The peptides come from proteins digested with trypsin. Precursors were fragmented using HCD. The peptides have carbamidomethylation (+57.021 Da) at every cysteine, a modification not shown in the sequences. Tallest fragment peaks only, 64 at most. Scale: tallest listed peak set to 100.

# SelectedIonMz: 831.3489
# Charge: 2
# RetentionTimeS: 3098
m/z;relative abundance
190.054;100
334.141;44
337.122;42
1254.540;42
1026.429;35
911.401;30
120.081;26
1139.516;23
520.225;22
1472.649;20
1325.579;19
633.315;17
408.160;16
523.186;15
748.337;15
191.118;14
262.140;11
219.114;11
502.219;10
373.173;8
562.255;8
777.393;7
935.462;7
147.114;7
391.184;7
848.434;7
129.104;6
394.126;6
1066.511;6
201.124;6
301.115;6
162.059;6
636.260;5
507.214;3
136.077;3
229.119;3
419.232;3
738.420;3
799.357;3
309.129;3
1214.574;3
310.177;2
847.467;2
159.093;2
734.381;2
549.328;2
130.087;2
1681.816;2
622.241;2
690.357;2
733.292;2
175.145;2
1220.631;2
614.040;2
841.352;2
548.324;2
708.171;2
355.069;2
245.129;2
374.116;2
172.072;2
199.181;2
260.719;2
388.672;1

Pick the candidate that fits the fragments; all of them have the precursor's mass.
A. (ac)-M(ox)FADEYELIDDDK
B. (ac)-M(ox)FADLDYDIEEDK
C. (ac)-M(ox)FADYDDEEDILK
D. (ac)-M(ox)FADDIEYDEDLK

B, which is (ac)-M(ox)FADLDYDIEEDK. For the b and y ions, the match counts are 10 for A, 16 for B, 9 for C and 10 for D.

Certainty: 0.99
Annotation: y1 147.114, y2 262.140, y3 391.184, y4 520.225, y5 633.315, y6 748.337, y7 911.401, y8 1026.429, y9 1139.516, y10 1254.540, y11 1325.579, y12 1472.649, b1 190.054, b2 337.122, b3 408.160, b4 523.186, y1-H2O 129.104, y1-NH3 130.087, y3-H2O 373.173, y4-H2O 502.219, b6-H2O 733.292, a1 162.059, a2 309.129, int. FA-CO 191.118, int. DL-CO 201.124, int. FA 219.114, int. DL 229.119, int. FAD 334.141, int. DYD 394.126, int. DLDY 507.214, F immonium 120.081, Y immonium 136.077